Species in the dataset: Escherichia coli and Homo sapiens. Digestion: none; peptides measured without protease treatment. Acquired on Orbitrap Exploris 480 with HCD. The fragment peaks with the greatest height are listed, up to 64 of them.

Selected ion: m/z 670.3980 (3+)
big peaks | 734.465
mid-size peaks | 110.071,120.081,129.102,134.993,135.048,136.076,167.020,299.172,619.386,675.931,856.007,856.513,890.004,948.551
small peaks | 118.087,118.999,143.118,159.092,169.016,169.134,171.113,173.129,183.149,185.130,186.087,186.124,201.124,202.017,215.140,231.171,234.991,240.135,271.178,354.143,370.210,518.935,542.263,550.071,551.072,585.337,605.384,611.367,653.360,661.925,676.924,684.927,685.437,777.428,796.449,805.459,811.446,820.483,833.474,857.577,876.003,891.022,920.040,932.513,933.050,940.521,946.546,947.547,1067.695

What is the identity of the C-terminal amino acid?
Valine [V].

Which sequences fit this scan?
1) LGQAGDPRFPLPRFILLV | 99%

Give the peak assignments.
734.465  y(12)++
120.081  imm(F)
948.551  y(17)++
856.513  y(15)++ iso1
890.004  b(16)++
856.007  y(15)++
299.172  b(3)
171.113  b(2)
143.118  a(2)
118.087  y(1)
857.577  y(7)
186.087  GQ internal
833.474  b(15)++
920.040  y(16)++
946.546  b(17)++
231.171  y(2)
820.483  y(14)++
1067.695  y(9)
542.263  b(6)
370.210  b(4)
611.367  PRFPL internal
271.178  a(3)

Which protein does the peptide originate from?
Esterase OVCA2 (OVCA2, Q8WZ82, Homo sapiens), residues 131 to 148.

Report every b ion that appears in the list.
b2, b3, b4, b6, b15, b16 and b17.

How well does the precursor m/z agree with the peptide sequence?
The expected m/z is 670.3947, making the error +5.0 ppm.

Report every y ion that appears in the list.
y1, y2, y7, y9, y12, y14, y15, y16 and y17.